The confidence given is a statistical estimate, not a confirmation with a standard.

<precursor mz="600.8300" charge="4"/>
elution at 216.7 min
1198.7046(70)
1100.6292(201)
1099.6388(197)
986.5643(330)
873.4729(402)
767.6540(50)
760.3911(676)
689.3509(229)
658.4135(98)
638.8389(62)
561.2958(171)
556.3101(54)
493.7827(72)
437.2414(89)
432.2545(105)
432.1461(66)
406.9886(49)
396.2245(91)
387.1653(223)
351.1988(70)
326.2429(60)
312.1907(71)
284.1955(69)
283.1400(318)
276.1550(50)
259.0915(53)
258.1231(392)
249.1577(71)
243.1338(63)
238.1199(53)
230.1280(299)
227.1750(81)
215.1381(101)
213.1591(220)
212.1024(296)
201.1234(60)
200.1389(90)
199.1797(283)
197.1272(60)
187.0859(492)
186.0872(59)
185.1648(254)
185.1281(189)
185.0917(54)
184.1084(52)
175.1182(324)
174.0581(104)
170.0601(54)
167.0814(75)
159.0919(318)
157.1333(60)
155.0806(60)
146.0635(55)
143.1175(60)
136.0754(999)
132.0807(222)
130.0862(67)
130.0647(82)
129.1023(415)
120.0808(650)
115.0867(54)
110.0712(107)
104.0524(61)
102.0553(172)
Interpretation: AWELYGSPNALVLLIAQEKER
Probability correct: 99%
Close rivals: none
Molecular formula: C110H174N28O32
Theoretical neutral mass: 2399.2849 Da
Matched intensity: 67%
Protein: Glutathione synthetase (GSS, P48637)
Location: 195-215
Species: Homo sapiens
Residues whose order the peaks leave open: A1-W2, L4-L11, K19-E20
Peak identities: [(102.06, "Imm-E"), (136.08, "Imm-Y"), (157.13, "int(AL-CO)"), (159.09, "Imm-W"), (167.08, "int(SP-H2O)"), (175.12, "y1"), (184.11, "int(PN-CO)"), (185.09, "int(SP)"), (185.13, "int(AL)"), (185.16, "int(LV-CO)"), (186.09, "int(NA)"), (199.18, "int(LL-CO)"), (212.10, "int(PN)"), (213.16, "int(LV)"), (215.14, "int(EL-CO)"), (227.18, "int(LL)"), (230.13, "a2"), (243.13, "int(EL)"), (258.12, "b2"), (283.14, "int(PNA)"), (284.20, "int(ALV)"), (326.24, "int(LVL)"), (387.17, "b3"), (396.22, "int(PNAL)"), (432.25, "y3"), (437.24, "y7^2"), (493.78, "y8^2"), (561.30, "y4"), (689.35, "y5"), (760.39, "y6"), (873.47, "y7"), (986.56, "y8"), (1099.64, "y9"), (1198.70, "y10")]

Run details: The specimen is from Homo sapiens. The sample: strain: ZR-75-1; material: cultured breast cancer cells; health: breast carcinoma cell line; method: label-free LC-MS/MS, Q Exactive. The digesting enzyme was trypsin. Fragmentation was carried out by HCD.